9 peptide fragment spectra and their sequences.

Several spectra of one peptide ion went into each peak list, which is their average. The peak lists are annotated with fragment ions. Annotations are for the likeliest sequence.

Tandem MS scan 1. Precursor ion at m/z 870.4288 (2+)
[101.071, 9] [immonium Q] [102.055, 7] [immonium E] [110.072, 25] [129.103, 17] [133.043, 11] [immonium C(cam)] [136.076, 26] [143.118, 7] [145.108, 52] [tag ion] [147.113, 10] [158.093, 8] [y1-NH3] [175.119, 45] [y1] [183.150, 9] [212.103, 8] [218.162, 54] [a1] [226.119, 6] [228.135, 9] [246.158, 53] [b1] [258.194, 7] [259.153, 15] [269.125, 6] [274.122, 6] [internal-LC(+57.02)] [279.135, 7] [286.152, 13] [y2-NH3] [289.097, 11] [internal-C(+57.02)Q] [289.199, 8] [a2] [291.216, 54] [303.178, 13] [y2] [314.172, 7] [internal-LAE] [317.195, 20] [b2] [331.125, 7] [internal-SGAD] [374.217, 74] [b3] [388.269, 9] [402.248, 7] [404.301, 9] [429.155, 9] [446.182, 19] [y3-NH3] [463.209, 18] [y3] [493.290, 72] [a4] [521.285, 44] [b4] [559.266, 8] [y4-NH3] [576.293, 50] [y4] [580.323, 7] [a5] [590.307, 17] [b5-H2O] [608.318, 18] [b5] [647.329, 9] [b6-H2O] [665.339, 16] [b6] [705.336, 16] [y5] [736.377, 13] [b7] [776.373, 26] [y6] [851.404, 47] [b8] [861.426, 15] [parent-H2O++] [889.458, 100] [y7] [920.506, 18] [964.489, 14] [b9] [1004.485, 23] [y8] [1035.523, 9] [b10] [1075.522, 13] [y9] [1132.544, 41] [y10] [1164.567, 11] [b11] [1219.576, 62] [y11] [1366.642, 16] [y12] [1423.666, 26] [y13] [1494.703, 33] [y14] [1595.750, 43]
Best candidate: (+144.10)-TAGFSGADLAELC(+57.02)QR
Estimated probability: 0.99
Modified residues: an iTRAQ 4-plex tag on the N-terminus and carbamidomethylation on C13
Cleavages seen: 14 of 14
Order not shown by the fragments: none

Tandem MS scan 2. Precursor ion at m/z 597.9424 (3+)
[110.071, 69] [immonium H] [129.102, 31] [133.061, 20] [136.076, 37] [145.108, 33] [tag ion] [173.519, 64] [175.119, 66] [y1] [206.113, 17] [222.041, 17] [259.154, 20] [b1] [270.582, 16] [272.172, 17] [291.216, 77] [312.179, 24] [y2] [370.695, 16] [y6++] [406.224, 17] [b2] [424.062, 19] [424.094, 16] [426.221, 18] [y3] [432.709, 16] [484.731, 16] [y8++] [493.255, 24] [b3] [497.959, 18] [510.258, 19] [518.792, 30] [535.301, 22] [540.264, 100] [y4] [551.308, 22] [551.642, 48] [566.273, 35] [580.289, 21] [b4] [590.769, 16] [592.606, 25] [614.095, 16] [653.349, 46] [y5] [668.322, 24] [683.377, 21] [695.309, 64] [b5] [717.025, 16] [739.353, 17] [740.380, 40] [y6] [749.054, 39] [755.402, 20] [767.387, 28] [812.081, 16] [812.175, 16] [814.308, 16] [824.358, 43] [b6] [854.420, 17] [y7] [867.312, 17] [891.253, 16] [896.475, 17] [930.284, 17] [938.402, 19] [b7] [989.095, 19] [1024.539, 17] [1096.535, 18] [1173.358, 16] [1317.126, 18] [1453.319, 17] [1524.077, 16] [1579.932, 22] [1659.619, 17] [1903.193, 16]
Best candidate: (+144.10)-NFSSDENNSINNHR
Estimated probability: 0.99
Modified residues: an iTRAQ 4-plex tag on the N-terminus
Cleavages seen: 13 of 13
Order not shown by the fragments: none

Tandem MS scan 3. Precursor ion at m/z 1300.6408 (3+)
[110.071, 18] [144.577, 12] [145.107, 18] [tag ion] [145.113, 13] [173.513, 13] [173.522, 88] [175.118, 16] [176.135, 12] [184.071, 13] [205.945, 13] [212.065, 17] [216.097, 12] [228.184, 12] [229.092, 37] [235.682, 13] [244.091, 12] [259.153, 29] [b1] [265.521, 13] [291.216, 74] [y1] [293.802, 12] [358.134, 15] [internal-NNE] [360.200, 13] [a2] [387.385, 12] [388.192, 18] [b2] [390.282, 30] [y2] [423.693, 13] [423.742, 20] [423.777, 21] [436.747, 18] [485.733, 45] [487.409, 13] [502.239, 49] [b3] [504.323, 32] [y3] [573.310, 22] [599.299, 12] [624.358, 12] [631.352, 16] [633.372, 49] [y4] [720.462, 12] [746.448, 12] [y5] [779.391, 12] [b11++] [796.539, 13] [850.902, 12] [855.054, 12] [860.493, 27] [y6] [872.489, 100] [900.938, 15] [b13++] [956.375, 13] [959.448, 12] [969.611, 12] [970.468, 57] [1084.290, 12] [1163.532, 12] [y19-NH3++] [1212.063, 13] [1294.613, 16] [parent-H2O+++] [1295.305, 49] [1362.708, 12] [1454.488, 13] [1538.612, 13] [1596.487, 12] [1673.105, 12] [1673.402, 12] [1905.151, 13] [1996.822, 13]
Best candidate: (+144.10)-NENVNNENVK(+144.10)NENVNNENVNNENVNIENVK(+144.10)
Estimated probability: 0.90
Modified residues: an iTRAQ 4-plex tag on the N-terminus, an iTRAQ 4-plex tag on K10 and an iTRAQ 4-plex tag on K30
Cleavages seen: 11 of 29
Order not shown by the fragments: V4-N11, E12-N13, V14-V24

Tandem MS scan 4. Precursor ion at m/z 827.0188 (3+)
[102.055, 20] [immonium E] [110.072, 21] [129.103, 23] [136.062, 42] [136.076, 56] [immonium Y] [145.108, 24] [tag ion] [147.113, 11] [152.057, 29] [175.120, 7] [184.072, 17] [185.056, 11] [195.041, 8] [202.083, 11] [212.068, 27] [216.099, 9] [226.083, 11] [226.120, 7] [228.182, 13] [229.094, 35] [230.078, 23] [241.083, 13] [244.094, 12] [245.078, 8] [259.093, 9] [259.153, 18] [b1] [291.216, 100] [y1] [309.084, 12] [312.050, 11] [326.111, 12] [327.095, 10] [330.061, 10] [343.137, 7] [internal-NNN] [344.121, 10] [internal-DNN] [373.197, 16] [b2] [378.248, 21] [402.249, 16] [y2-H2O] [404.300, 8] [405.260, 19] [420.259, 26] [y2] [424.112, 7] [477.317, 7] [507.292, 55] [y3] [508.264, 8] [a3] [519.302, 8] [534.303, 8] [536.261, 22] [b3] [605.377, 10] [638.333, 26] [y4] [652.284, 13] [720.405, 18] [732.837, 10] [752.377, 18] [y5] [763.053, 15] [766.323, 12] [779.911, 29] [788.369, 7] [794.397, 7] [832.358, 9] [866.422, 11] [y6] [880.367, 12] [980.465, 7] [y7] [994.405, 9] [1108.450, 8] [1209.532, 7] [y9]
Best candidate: (+144.10)-NNYDNNNNYDNNNNMSEK(+144.10)
Estimated probability: 0.99
Modified residues: an iTRAQ 4-plex tag on the N-terminus and an iTRAQ 4-plex tag on K18
Cleavages seen: 11 of 17
Order not shown by the fragments: D4-Y9, D10-N11

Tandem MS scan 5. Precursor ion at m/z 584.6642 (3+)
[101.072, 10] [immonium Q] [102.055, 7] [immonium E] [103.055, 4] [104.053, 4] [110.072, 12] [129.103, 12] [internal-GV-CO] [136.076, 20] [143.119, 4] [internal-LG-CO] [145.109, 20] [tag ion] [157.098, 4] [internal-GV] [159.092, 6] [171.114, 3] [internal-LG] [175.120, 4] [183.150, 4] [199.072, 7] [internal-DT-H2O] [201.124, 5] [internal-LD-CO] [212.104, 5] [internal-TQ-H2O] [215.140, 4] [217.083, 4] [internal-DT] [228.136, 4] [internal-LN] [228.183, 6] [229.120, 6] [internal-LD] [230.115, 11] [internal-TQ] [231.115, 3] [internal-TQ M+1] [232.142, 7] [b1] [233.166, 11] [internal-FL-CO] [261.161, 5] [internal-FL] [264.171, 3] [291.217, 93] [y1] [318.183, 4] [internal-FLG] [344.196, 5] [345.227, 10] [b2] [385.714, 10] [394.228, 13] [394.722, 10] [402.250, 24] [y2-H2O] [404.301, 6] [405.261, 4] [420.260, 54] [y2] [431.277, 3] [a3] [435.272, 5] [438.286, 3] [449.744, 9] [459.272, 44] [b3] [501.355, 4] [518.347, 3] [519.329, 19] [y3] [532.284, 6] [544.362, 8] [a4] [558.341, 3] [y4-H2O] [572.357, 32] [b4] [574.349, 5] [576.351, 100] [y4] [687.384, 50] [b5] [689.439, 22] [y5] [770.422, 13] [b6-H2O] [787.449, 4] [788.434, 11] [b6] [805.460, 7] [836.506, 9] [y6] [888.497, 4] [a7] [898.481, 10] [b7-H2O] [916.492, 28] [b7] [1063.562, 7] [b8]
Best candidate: (+144.10)-SLNLDTQFLGVEK(+144.10)
Estimated probability: 0.99
Modified residues: an iTRAQ 4-plex tag on the N-terminus and an iTRAQ 4-plex tag on K13
Cleavages seen: 12 of 12
Order not shown by the fragments: none

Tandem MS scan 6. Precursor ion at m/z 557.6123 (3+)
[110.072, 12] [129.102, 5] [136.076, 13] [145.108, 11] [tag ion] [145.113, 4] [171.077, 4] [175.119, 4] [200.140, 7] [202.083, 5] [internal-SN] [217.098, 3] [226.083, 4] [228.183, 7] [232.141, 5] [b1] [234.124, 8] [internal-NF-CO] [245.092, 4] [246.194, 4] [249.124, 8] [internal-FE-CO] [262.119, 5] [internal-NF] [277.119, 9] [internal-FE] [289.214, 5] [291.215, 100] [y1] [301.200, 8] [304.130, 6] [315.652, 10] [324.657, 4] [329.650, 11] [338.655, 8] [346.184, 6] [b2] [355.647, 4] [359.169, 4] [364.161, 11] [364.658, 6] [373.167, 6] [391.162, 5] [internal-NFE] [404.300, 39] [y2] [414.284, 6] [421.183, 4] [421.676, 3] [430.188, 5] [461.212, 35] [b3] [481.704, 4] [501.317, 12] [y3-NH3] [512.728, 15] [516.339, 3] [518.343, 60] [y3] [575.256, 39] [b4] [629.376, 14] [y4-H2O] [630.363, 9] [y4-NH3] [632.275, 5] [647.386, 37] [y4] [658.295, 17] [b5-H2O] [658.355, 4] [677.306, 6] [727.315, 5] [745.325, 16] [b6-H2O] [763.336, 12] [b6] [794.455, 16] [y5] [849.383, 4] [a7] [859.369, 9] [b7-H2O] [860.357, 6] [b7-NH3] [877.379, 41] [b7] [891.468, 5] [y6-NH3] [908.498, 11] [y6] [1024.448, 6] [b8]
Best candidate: (+144.10)-SNDNTSNFENIK(+144.10)
Estimated probability: 0.99
Modified residues: an iTRAQ 4-plex tag on the N-terminus and an iTRAQ 4-plex tag on K12
Cleavages seen: 10 of 11
Order not shown by the fragments: T5-S6

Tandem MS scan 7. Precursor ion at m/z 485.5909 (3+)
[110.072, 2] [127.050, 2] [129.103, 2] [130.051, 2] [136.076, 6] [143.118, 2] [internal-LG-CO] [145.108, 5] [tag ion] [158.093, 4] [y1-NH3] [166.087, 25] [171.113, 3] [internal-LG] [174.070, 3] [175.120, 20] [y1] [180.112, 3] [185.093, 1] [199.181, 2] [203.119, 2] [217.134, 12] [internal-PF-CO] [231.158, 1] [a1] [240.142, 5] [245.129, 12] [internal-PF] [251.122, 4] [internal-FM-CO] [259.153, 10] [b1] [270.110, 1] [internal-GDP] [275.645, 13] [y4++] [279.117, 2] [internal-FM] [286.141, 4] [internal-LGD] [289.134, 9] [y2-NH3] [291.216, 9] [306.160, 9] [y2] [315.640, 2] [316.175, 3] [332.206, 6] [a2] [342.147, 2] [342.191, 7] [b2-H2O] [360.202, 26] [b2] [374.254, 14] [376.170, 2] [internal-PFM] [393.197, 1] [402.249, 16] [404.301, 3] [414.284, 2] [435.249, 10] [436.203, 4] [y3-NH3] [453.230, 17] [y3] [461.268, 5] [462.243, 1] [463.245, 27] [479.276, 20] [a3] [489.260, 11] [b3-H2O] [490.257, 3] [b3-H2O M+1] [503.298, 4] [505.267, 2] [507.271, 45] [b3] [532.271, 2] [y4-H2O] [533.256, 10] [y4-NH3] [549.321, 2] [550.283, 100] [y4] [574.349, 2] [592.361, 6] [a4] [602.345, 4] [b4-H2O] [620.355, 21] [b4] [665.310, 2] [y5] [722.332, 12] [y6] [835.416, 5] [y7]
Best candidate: (+144.10)-NTFILGDPFMR
Estimated probability: 0.99
Modified residues: an iTRAQ 4-plex tag on the N-terminus
Cleavages seen: 10 of 10
Order not shown by the fragments: none

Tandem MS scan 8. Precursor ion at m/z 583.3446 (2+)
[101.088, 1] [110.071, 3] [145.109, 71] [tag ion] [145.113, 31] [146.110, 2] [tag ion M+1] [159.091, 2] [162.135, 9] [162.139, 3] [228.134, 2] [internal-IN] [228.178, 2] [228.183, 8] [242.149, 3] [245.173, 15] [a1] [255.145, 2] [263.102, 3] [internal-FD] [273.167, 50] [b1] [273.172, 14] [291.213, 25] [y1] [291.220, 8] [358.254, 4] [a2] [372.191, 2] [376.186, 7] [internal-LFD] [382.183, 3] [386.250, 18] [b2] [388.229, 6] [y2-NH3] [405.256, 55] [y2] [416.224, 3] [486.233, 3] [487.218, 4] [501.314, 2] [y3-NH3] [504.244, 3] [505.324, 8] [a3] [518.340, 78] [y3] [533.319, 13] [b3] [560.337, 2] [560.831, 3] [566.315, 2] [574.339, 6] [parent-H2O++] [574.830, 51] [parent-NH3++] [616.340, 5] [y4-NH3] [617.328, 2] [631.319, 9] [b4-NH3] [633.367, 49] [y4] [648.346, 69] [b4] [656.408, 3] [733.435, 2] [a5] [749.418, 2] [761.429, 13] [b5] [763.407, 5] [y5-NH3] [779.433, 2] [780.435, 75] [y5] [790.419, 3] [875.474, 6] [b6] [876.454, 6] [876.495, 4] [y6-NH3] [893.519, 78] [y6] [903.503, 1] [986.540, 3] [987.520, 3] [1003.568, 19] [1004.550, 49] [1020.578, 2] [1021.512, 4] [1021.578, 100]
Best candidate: (+144.10)-QLFDINK(+144.10)
Estimated probability: 0.99
Modified residues: an iTRAQ 4-plex tag on the N-terminus and an iTRAQ 4-plex tag on K7
Cleavages seen: 6 of 6
Order not shown by the fragments: none

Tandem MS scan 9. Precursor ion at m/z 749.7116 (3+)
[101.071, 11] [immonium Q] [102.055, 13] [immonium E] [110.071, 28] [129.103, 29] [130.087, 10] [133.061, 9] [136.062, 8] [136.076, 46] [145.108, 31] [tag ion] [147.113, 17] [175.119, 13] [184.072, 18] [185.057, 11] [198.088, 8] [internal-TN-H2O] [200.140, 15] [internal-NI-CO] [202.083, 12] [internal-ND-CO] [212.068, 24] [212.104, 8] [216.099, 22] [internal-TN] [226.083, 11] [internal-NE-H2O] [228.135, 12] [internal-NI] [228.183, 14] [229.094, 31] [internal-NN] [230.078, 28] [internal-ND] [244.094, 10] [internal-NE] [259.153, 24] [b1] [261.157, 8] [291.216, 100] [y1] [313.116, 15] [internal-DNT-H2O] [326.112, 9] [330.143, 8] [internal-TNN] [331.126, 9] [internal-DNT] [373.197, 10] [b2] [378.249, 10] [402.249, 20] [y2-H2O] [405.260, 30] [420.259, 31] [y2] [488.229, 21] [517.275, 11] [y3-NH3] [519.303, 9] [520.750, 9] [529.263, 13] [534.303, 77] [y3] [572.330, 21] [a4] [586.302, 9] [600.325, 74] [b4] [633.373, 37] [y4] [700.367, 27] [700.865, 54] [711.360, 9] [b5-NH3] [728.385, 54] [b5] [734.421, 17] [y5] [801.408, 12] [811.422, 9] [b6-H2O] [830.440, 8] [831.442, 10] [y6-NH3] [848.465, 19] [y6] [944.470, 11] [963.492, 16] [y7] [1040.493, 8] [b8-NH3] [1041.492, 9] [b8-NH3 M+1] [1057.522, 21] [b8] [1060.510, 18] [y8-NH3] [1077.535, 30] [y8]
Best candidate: (+144.10)-NNNIQTNNINDNTVNEK(+144.10)
Estimated probability: 0.99
Modified residues: an iTRAQ 4-plex tag on the N-terminus and an iTRAQ 4-plex tag on K17
Cleavages seen: 13 of 16
Order not shown by the fragments: N3-I4, T6-N8

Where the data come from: Origin (species): Plasmodium falciparum. Method used for fragmentation: HCD.